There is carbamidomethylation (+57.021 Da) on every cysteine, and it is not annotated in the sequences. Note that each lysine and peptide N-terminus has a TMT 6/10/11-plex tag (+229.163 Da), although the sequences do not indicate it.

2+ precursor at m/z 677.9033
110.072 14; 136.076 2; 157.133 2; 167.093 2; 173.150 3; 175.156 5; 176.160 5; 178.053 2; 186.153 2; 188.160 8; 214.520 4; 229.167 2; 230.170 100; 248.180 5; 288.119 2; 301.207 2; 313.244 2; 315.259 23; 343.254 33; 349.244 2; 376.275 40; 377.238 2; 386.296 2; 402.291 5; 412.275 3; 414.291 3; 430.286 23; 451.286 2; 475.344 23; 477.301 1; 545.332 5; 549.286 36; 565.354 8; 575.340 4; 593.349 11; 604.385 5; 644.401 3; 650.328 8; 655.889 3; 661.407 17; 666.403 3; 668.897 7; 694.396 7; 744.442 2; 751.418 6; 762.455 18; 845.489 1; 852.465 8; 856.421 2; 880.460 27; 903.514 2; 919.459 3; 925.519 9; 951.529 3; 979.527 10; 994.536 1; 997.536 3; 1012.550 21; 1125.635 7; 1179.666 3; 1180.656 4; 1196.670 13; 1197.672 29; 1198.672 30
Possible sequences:
  LSYTGEVK (prob. 99%)
Modified residues: only the fixed ones | Molecular formula: C56[13C]8H105N11[15N]2O18 | Theoretical neutral mass: 1353.7910 Da | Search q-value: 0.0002 | Order taken from the database: none
Interpreted peaks: 136.076 Imm-Y, 230.170 tag ion, 288.119 internal TGE, 315.259 a1, 343.254 b1, 376.275 y1, 402.291 a2, 412.275 b2-H2O, 430.286 b2, 475.344 y2, 565.354 a3, 575.340 b3-H2O, 593.349 b3, 604.385 y3, 661.407 y4, 666.403 a4, 668.897 precursor-H2O²⁺, 694.396 b4, 744.442 y5-H2O, 751.418 b5, 762.455 y5, 852.465 a6, 880.460 b6, 925.519 y6, 951.529 a7, 979.527 b7, 994.536 y7-H2O, 1012.550 y7

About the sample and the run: Proteins were digested with trypsin.